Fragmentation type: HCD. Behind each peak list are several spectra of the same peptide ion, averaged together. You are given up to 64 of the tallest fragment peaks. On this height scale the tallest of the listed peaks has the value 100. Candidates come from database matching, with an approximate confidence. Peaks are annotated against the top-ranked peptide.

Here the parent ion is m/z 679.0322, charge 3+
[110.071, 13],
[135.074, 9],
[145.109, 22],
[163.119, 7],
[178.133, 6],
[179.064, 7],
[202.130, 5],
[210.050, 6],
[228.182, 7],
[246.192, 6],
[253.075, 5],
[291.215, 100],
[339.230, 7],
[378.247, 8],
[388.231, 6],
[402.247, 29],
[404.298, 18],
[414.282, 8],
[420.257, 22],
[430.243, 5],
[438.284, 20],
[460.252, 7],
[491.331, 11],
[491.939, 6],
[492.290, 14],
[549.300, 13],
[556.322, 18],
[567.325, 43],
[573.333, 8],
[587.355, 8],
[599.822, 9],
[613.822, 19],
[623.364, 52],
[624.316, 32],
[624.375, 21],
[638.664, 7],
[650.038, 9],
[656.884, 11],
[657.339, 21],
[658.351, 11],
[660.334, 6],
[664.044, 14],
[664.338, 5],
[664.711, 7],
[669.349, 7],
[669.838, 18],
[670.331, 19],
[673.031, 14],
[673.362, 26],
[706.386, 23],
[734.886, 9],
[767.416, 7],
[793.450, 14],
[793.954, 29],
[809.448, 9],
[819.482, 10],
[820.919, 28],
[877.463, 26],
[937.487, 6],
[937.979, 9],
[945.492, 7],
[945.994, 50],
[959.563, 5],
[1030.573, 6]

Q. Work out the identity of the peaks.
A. 291.215: y1+ +K(itraq4), 420.257: y2+ +E, 567.325: y3+ +F, 809.448: y5+ +EL, 706.386: y9++, 820.919: y11++ +ND, 877.463: y12++ +I, 624.316: b4+, 549.300: b7++ +K(itraq4)SN, 613.822: b8++ +E, 734.886: b10++ +EL, 402.247: y2-H2O+, 673.031: precursor-H2O+++, 673.362: precursor-NH3+++, 388.231: internal-DK(itraq4), 110.071: imm H, 145.109: cleaved tag

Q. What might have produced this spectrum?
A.
#1 (itraq4)-HINDK(itraq4)SNEELFEK(itraq4) (prob. 99%)

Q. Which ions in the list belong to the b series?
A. b4, b7, b8 and b10.